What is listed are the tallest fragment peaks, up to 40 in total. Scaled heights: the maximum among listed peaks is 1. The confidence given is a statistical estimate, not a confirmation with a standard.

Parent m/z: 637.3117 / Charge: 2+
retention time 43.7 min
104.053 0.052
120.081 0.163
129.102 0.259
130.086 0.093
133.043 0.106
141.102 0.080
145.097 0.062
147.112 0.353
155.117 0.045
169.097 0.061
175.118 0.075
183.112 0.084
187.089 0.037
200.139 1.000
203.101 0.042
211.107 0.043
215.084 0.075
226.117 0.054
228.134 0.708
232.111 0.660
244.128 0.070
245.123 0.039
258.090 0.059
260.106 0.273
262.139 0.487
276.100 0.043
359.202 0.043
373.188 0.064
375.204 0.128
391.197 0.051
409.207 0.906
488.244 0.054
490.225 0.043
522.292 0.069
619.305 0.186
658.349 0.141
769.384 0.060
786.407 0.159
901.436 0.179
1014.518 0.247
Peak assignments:
133.043: a1+
203.101: y2+
232.111: a2+
260.106: b2+
359.202: y3+
373.188: b3+
488.244: y4+
658.349: y6+
769.384: y7-NH3+
786.407: y7+
901.436: y8+
1014.518: y9+
Best hit: C[Carbamidomethyl]VLDQGIERPS
ID confidence: near certain
Modifications: carbamidomethylation on C1
Molecular formula: C52H88N16O19S
Precursor error: -3.4 ppm
Bonds covered: 7 of 10
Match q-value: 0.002
Neutral mass: 1272.609 Da
Cleavage: one end was not made by the enzyme

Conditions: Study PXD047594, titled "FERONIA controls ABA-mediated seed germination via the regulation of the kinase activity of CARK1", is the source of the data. Species: Arabidopsis thaliana. IP pull-down proteins on beads denatured in GdmCl, filter-aided trypsin digestion (10 kDa), C18 stage-tip desalting; nanoLC C18 90 min gradient on Q Exactive HF-X, positive DDA top-20 HCD. Conditions of this sample: material: immunoprecipitated protein; extract: immunoprecipitation, tryptic digest. The protein sample was treated with trypsin for digestion. Note that fragmentation was by HCD.